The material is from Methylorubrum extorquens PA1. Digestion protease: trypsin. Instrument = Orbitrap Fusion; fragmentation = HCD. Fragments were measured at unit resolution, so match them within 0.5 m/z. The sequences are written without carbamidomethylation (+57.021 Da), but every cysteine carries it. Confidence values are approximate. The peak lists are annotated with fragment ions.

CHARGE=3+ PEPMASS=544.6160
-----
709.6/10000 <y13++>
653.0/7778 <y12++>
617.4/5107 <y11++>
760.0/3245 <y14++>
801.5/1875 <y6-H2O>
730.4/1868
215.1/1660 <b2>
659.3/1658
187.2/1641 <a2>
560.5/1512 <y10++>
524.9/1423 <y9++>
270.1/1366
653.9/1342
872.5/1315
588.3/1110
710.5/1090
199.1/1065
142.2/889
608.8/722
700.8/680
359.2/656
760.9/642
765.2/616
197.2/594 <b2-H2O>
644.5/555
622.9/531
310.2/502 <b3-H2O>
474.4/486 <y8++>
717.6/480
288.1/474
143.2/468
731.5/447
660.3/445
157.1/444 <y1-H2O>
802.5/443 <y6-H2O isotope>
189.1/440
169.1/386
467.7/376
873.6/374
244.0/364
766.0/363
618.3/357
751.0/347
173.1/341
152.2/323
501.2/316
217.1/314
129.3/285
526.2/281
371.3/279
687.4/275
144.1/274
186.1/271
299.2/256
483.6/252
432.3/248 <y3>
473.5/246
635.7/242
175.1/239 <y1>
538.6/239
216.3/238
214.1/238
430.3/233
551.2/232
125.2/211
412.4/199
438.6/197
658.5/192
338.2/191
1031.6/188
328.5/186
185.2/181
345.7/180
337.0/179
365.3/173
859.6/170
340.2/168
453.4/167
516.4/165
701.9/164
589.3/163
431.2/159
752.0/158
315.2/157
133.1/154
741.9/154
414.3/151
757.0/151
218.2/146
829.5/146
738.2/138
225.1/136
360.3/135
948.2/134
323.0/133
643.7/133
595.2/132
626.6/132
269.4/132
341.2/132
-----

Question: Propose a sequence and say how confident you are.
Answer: LTIANATAGEEERTR
Posterior probability: 99%